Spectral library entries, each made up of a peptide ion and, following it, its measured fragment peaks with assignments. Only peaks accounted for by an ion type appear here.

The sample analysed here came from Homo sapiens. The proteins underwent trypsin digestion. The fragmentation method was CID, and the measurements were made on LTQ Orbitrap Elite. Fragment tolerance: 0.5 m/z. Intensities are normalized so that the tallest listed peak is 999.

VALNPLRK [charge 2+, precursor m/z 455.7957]
```
153.1; 49 "b(2)-H2O"
284.2; 143 "b(3)"
285.3; 147 "y(2)-H2O"
370.7; 223 "y(6)²⁺"
398.3; 150 "b(4) or y(3)-H2O"
406.5; 455 "y(7)²⁺"
495.4; 102 "b(5)"
513.4; 999 "y(4)"
514.5; 195 "y(4) 13C"
610.4; 115 "y(5)-NH3"
627.5; 551 "y(5)"
811.5; 105 "y(7)"
812.6; 44 "y(7) 13C"
```
Match confidence: confident, 98%

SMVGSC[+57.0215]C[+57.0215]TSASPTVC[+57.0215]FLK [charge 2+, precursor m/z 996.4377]
```
567.4; 280 "y(4)"
666.4; 119 "y(5)"
838.0; 306 "y(15)²⁺"
864.4; 999 "y(7)"
865.5; 504 "y(7) 13C"
887.6; 284 "y(16)²⁺"
951.5; 916 "y(8)"
970.3; 235 "b(9)"
1022.6; 209 "y(9)"
1041.4; 183 "b(10)"
1109.6; 290 "y(10)"
1128.5; 115 "b(11)"
1210.7; 120 "y(11)"
1407.6; 124 "b(14)-H2O"
1530.6; 95 "y(13)"
1617.8; 102 "y(14)"
```
Match confidence: confident, 99%